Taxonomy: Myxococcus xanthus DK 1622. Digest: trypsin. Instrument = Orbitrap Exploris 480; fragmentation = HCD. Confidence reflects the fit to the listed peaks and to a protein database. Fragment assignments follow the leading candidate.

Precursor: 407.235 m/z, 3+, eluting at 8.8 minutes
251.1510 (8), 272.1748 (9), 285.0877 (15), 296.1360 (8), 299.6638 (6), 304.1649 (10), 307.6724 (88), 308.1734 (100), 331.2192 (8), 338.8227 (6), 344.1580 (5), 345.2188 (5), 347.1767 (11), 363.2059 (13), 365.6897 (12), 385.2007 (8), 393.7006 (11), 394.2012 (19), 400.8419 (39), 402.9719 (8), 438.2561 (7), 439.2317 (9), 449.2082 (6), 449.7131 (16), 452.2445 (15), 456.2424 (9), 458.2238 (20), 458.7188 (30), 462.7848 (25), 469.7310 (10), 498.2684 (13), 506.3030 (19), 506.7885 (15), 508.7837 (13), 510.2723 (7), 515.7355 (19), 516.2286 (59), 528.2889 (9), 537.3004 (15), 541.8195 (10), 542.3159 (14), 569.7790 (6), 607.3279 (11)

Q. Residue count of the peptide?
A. 12 amino acid residues.

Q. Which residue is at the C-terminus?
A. K, that is, lysine.

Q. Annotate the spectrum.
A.
462.78	y9^2
506.30	y10^2 +S
541.82	y11^2 +A
296.14	b3 +HAS
347.18	b7^2
452.24	b9^2 +PL
508.78	b10^2 +L
537.30	b11^2 +G
528.29	b11-H2O^2

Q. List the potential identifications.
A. HASPSGRPLLGK
Match probability: 99%

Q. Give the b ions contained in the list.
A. b3, b7, b9, b10 and b11.

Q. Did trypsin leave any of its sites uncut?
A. Zero missed sites.

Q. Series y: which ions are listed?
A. y9, y10 and y11.